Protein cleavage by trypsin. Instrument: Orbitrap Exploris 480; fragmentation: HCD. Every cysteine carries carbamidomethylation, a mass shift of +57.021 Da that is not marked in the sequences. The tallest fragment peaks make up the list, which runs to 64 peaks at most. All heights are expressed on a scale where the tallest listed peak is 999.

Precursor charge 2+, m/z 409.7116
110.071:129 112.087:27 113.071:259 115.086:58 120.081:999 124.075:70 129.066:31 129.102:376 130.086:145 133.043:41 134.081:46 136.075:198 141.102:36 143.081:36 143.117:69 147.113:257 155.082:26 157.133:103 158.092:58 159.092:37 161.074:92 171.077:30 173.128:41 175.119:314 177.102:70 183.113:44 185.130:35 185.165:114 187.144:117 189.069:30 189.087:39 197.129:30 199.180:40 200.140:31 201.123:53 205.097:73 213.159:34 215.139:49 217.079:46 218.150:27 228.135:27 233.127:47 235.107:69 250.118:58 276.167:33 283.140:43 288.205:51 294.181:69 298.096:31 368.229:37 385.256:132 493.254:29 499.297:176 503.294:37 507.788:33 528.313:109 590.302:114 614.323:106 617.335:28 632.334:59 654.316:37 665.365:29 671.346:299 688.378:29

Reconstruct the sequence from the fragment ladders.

From precursor m/z 409.7116 and charge 2+, the neutral mass comes to 817.409 Da.

Here is the y series, read from the C-terminus and starting from water plus a proton (19.018):
y1 175.119: +156.101 = R
y2 288.205: +113.086 = L/I
y3 385.256: +97.051 = P
y4 499.297: +114.041 = N
y5 614.323: +115.026 = D
y6 671.346: +57.023 = G
MH+ exceeds the last y ion by 147.07, corresponding to F

The matching sequence is FGDNPIR, which has a calculated mass of 817.408 Da. Telling L from I takes more than these masses.

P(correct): 99%
Assignments:
imm F: 120.081
y1: 175.119
y6: 671.346
y4: 499.297
y3: 385.256
y5: 614.323
b2: 205.097
a2: 177.102
y1-17: 158.092
y2: 288.205
y6-17: 654.316
y3-17: 368.229
imm R-17: 112.087